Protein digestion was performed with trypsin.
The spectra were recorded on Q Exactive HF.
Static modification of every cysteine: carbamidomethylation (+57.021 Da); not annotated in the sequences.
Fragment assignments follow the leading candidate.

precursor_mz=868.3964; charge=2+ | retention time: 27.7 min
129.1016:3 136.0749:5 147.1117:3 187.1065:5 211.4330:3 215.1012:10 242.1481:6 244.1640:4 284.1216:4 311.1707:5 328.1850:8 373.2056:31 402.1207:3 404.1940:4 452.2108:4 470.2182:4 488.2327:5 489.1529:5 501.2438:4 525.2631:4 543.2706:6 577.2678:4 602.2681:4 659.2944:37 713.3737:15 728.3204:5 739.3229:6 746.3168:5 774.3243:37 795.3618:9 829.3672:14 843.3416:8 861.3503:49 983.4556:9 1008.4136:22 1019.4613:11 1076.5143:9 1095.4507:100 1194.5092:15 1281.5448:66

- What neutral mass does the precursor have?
  By the relation M = (m/z − 1.00728) × 2, M is 1734.778 Da.

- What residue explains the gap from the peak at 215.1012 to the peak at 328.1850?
  Observed 113.0838, residue mass 113.0841, matched to leucine or isoleucine (L/I).

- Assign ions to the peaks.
  147.1117 y1, 373.2056 y3, 488.2327 y4, 602.2681 y5, 659.2944 y6, 215.1012 b2, 328.1850 b3, 543.2706 b5, 129.1016 y1-H2O, 470.2182 y4-H2O, 843.3416 y8-NH3, 525.2631 b5-H2O, 187.1065 a2

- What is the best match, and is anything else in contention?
  DVLQSVSFSNGNDPEK
Match probability: 90%

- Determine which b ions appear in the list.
  b2, b3 and b5.

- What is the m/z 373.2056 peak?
  Peak m/z 373.2056 -> y3: the last 3 residues (PEK), charge 1+.